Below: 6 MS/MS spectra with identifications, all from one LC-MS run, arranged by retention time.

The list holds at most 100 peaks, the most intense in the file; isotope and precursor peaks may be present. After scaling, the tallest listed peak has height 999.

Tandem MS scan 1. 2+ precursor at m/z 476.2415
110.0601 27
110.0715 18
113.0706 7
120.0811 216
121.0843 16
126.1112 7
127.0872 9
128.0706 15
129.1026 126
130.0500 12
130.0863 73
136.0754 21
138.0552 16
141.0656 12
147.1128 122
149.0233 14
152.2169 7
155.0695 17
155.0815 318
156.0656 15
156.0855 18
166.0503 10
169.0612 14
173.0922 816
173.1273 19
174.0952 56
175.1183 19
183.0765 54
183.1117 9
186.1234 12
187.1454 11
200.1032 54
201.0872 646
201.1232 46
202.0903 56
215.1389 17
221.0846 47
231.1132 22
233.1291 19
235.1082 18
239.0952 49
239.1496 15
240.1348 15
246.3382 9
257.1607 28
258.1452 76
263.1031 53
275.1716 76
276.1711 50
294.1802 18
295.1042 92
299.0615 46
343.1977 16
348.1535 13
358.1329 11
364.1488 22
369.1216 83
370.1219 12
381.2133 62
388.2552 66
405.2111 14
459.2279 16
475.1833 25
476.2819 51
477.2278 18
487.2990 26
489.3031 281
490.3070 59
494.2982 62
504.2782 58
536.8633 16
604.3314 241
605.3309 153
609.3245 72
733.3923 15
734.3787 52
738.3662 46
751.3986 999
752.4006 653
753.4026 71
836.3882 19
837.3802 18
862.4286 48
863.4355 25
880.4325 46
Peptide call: AQ(deam)FDTLQK - 0.99
Elemental formula: C42H66N10O15
Theoretical neutral mass: 950.4709 Da
Precursor neutral mass: 950.468 Da
Fragment ions: 751.3986 [y6+] | 173.0922 [a2+] | 752.4006 [y6+ isotope] | 201.0872 [b2+] | 489.3031 [y4+] | 604.3314 [y5+] | 120.0811 [imm F] | 605.3309 [y5+ isotope] | 129.1026 [y1-H2O+] | 147.1128 [y1+] | 275.1716 [y2+] | 258.1452 [y2-NH3+] | 130.0863 [y1-NH3+] | 753.4026 [y6+ 2nd isotope] | 388.2552 [y3+] | 490.3070 [y4+ isotope] | 174.0952 [a2+ isotope] | 202.0903 [b2+ isotope] | 183.0765 [b2-H2O+] | 263.1031 [int FD] | 734.3787 [y6-NH3+] | 862.4286 [y7-H2O+] | 257.1607 [y2-H2O+] | 863.4355 [y7-H2O+ isotope] | 364.1488 [int FDT] | 235.1082 [int FD-CO] | 215.1389 [int TL] | 343.1977 [int TLQ] | 121.0843 [imm F isotope] | 733.3923 [y6-H2O+] | 348.1535 [b3+] | 187.1454 [int TL-CO]

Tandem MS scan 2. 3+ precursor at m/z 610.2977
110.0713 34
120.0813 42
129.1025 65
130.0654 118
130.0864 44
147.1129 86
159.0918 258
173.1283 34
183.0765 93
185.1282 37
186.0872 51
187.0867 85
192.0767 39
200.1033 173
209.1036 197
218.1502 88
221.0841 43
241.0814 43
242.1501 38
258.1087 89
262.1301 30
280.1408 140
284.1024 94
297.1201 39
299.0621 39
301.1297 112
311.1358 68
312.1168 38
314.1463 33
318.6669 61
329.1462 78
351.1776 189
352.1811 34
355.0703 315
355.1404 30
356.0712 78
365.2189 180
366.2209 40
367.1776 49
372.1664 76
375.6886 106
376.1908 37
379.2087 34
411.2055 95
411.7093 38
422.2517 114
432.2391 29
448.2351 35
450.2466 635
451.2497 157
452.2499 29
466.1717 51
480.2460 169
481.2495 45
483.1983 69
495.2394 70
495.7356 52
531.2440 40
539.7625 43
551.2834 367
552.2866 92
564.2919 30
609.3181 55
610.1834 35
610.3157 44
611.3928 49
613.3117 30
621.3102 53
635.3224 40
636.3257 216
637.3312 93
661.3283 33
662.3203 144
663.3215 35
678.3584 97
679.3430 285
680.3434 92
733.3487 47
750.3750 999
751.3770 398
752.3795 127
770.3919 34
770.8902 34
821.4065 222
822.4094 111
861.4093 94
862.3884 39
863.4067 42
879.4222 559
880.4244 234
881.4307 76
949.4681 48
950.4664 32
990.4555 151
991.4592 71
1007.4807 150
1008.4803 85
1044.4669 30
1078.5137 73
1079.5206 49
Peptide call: AHAAVWNAQEAQADFAK selected as M+1 - 0.90
Elemental formula: C81H118N24O25
Theoretical neutral mass: 1826.8700 Da
Precursor neutral mass: 1827.871 Da (M+1 peak)
Fragment ions: 750.3750 [b7+] | 450.2466 [b5+] | 879.4222 [y8+] | 751.3770 [b7+ isotope] | 551.2834 [y5+] | 679.3430 [y6+] | 159.0918 [imm W] | 880.4244 [y8+ isotope] | 821.4065 [b8+] | 636.3257 [b6+] | 209.1036 [b2+] | 351.1776 [b4+] | 365.2189 [y3+] | 200.1033 [int AQ] | 480.2460 [y4+] | 451.2497 [b5+ isotope] | 990.4555 [y9-NH3+] | 1007.4807 [y9+] | 662.3203 [y6-NH3+] | 280.1408 [b3+] | 752.3795 [b7+ 2nd isotope] | 422.2517 [a5+] | 301.1297 [int WN] | 822.4094 [b8+ isotope] | 375.6886 [b7++] | 411.2055 [b8++] | 861.4093 [y8-H2O+] | 637.3312 [b6+ isotope] | 680.3434 [y6+ isotope] | 552.2866 [y5+ isotope] | 258.1087 [int QE] | 218.1502 [y2+] | 147.1129 [y1+] | 1008.4803 [y9+ isotope] | 329.1462 [int AQE] | 372.1664 [int WNA] | 881.4307 [y8+ 2nd isotope] | 1078.5137 [b10+] | 991.4592 [y9-NH3+ isotope] | 495.2394 [y9-H2O++] | 311.1358 [int AQE-H2O] | 129.1025 [y1-H2O+] | 318.6669 [b6++] | 186.0872 [int NA] | 367.1776 [b7-NH3++] | 1079.5206 [b10+ isotope] | 949.4681 [b9+] | 733.3487 [b7-NH3+] | 481.2495 [y4+ isotope] | 130.0864 [y1-NH3+] | 539.7625 [b10++] | 120.0813 [imm F] | 531.2440 [b10-NH3++] | 366.2209 [y3+ isotope] | 862.3884 [y8-NH3+] | 411.7093 [b8++ isotope] | 242.1501 [int AAV] | 376.1908 [b7++ isotope] | 663.3215 [y6-NH3+ isotope] | 110.0713 [imm H] | 352.1811 [b4+ isotope] | 379.2087 [int HAAV] | 661.3283 [y6-H2O+] | 314.1463 [int NAQ] | 950.4664 [b9+ isotope] | 262.1301 [b3-H2O+] | 452.2499 [b5+ 2nd isotope] | 432.2391 [b5-H2O+]

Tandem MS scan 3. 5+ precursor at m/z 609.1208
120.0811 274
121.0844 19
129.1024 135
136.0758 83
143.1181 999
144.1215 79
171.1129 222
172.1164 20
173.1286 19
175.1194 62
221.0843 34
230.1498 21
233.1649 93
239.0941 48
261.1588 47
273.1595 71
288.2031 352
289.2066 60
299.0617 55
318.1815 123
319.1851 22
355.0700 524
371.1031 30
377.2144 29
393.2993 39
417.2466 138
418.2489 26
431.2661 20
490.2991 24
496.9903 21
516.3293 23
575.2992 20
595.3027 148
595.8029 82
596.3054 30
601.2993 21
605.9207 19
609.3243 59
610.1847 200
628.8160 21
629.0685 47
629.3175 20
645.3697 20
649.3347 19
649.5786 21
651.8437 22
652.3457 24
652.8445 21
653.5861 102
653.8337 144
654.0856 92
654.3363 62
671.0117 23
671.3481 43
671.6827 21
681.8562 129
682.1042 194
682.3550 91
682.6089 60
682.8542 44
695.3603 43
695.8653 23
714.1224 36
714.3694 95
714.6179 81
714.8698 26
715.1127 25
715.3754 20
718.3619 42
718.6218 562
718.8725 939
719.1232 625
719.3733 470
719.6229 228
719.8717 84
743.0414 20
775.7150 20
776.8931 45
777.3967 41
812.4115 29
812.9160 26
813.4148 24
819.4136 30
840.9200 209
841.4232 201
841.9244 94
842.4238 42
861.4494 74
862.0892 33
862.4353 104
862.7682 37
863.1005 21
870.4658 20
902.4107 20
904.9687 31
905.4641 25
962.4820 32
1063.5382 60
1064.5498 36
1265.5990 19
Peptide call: GIFLVRESETTKGAYSLSIRDWDEIR - 0.99
Elemental formula: C135H213N37O43
Theoretical neutral mass: 3040.5618 Da
Precursor neutral mass: 3040.568 Da
Fragment ions: 143.1181 [a2+] | 288.2031 [y2+] | 120.0811 [imm F] | 171.1129 [b2+] | 840.9200 [y14++] | 841.4232 [y14++ isotope] | 595.3027 [y9++] | 417.2466 [y3+] | 318.1815 [b3+] | 841.9244 [y14++ 2nd isotope] | 136.0758 [imm Y] | 595.8029 [y9++ isotope] | 144.1215 [a2+ isotope] | 861.4494 [b16-H2O++] | 175.1194 [y1+] | 289.2066 [y2+ isotope] | 776.8931 [y12++] | 695.3603 [y11++] | 671.3481 [y17+++ isotope] | 842.4238 [y14++ 3rd isotope] | 777.3967 [y12++ isotope] | 904.9687 [y15++] | 596.3054 [y9++ 2nd isotope] | 812.4115 [y13++] | 418.2489 [y3+ isotope] | 812.9160 [y13++ isotope] | 905.4641 [y15++ isotope] | 652.3457 [y10++ isotope] | 813.4148 [y13++ 2nd isotope] | 671.0117 [y17+++] | 516.3293 [int FLVR] | 695.8653 [y11++ isotope] | 319.1851 [b3+ isotope] | 651.8437 [y10++] | 671.6827 [y17+++ 2nd isotope] | 652.8445 [y10++ 2nd isotope] | 172.1164 [b2+ isotope] | 431.2661 [b4+] | 121.0844 [imm F isotope]

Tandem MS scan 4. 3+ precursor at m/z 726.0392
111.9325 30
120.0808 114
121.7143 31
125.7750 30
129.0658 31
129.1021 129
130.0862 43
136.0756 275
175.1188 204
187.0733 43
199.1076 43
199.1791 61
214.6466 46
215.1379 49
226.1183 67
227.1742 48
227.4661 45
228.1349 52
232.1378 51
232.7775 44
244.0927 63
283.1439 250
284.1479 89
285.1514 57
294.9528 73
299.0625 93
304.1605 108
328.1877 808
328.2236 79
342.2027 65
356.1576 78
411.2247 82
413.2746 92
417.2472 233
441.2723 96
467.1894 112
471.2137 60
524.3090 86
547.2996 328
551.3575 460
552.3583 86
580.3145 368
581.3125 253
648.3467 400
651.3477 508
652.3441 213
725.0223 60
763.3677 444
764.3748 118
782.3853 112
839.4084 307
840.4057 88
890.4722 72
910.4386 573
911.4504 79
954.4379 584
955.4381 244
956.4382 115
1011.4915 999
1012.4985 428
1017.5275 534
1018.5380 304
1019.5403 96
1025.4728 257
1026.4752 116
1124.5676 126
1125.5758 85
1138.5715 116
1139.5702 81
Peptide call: (carb)-LPNLVDMAAQVAAGMAYIER - 0.90
Elemental formula: C94H154N26O29S2
Theoretical neutral mass: 2175.0816 Da
Precursor neutral mass: 2175.096 Da
Fragment ions: 328.1877 [int LVD] | 910.4386 [y8+] | 651.3477 [y5+] | 580.3145 [y4+] | 839.4084 [y7+] | 136.0756 [imm Y] | 581.3125 [y4+ isotope] | 417.2472 [y3+] | 175.1188 [y1+] | 129.1021 [a1+] | 782.3853 [y6+] | 304.1605 [y2+] | 840.4057 [y7+ isotope]

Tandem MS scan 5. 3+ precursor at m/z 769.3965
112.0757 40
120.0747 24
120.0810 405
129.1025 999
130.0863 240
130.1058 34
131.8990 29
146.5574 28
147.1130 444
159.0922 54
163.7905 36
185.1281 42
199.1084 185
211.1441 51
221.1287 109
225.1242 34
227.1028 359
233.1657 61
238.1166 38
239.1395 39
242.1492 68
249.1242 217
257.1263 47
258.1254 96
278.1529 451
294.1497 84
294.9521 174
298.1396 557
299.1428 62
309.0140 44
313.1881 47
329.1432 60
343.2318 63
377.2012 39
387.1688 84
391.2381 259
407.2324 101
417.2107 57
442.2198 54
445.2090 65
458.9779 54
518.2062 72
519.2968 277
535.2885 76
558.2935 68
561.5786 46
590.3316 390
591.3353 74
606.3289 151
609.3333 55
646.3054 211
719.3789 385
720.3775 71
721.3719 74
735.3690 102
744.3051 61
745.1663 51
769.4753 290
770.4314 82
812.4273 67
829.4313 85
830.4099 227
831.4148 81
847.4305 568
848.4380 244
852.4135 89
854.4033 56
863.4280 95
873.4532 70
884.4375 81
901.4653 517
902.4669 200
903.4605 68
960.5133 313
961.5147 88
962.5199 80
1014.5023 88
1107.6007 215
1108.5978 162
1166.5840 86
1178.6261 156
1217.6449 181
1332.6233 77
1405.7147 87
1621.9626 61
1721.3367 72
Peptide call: (ac)-TLKPGTMMPEAFLQEAQIMK - 0.90
Elemental formula: C102H168N24O30S3
Theoretical neutral mass: 2305.1520 Da
Precursor neutral mass: 2305.168 Da
Fragment ions: 129.1025 [y1-H2O+] | 847.4305 [y7+] | 298.1396 [int PEA] | 278.1529 [y2+] | 147.1130 [y1+] | 120.0810 [imm F] | 590.3316 [y5+] | 719.3789 [y6+] | 227.1028 [int PE] | 960.5133 [y8+] | 519.2968 [y4+] | 391.2381 [y3+] | 848.4380 [y7+ isotope] | 130.0863 [y1-NH3+] | 830.4099 [y7-NH3+] | 1107.6007 [y9+] | 199.1084 [int PE-CO] | 1108.5978 [y9+ isotope] | 1178.6261 [y10+] | 961.5147 [y8+ isotope] | 829.4313 [y7-H2O+] | 387.1688 [int PGTM] | 831.4148 [y7-NH3+ isotope] | 884.4375 [y15++] | 962.5199 [y8+ 2nd isotope] | 591.3353 [y5+ isotope] | 721.3719 [b13-H2O++] | 720.3775 [y6+ isotope] | 242.1492 [int LQ] | 558.2935 [int PEAFL] | 445.2090 [int PEAF] | 299.1428 [int PEA isotope] | 329.1432 [int QEA] | 313.1881 [int AQI] | 239.1395 [b2-H2O+] | 377.2012 [b7-H2O++] | 130.1058 [y1-H2O+ isotope]

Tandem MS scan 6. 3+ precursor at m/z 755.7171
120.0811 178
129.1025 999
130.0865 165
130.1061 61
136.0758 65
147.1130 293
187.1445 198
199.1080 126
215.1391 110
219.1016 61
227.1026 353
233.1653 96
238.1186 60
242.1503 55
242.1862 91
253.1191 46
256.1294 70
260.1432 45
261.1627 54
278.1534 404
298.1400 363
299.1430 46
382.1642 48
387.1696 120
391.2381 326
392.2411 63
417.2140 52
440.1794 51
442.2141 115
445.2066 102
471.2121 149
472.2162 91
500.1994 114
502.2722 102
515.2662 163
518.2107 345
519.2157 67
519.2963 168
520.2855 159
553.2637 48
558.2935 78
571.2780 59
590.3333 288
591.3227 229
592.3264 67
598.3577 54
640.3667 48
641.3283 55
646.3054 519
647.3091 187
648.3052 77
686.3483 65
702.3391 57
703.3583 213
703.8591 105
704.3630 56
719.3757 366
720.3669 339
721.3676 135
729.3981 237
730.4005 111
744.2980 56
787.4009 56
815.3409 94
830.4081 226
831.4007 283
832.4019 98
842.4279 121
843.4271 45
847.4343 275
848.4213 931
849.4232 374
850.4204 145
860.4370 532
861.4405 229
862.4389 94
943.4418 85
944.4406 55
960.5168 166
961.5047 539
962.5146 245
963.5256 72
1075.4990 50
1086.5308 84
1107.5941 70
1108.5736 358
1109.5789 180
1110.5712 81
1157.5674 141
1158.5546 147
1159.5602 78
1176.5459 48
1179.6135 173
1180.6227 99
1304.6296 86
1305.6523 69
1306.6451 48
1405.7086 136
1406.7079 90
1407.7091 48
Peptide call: TLKPGTMMPEAFLQ(deam)EAQIMK - 0.90; alternatively TLKPGTMMPEAFLQEAQ(deam)IMK - 0.05
Elemental formula: C100H165N23O30S3
Theoretical neutral mass: 2264.1255 Da
Precursor neutral mass: 2264.129 Da
Fragment ions (first sequence): 129.1025 [y1-H2O+] | 848.4213 [y7+] | 961.5047 [y8+] | 860.4370 [b8+] | 278.1534 [y2+] | 849.4232 [y7+ isotope] | 719.3757 [y6+] | 298.1400 [int PEA] | 1108.5736 [y9+] | 227.1026 [int PE] | 518.2107 [int PGTMM] | 391.2381 [y3+] | 147.1130 [y1+] | 590.3333 [y5+] | 831.4007 [y7-NH3+] | 962.5146 [y8+ isotope] | 729.3981 [b7+] | 861.4405 [b8+ isotope] | 830.4081 [y7-H2O+] | 703.3583 [y12++] | 187.1445 [a2+] | 1109.5789 [y9+ isotope] | 120.0811 [imm F] | 1179.6135 [y10+] | 519.2963 [y4+] | 130.0865 [y1-NH3+] | 850.4204 [y7+ 2nd isotope] | 1157.5674 [b11+] | 1405.7086 [y12+] | 199.1080 [int PE-CO] | 842.4279 [b8-H2O+] | 387.1696 [int PGTM] | 730.4005 [b7+ isotope] | 215.1391 [b2+] | 703.8591 [y12++ isotope] | 502.2722 [y4-NH3+] | 445.2066 [int PEAF] | 1180.6227 [y10+ isotope] | 832.4019 [y7-NH3+ isotope] | 233.1653 [int FL-CO] | 862.4389 [b8+ 2nd isotope] | 242.1862 [int LK] | 1406.7079 [y12+ isotope] | 1304.6296 [b12+] | 1086.5308 [b10+] | 558.2935 [int PEAFL] | 963.5256 [y8+ 2nd isotope] | 256.1294 [int PGT] | 519.2157 [int PGTMM isotope] | 392.2411 [y3+ isotope] | 130.1061 [y1-H2O+ isotope] | 238.1186 [int PGT-H2O] | 704.3630 [y12++ 2nd isotope] | 242.1503 [int QI] | 261.1627 [int FL] | 598.3577 [b6+] | 1407.7091 [y12+ 2nd isotope] | 299.1430 [int PEA isotope] | 843.4271 [b8-H2O+ isotope] | 260.1432 [y2-H2O+]

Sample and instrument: Sample: Homo sapiens. The digestion used trypsin. Fragmentation technique: HCD.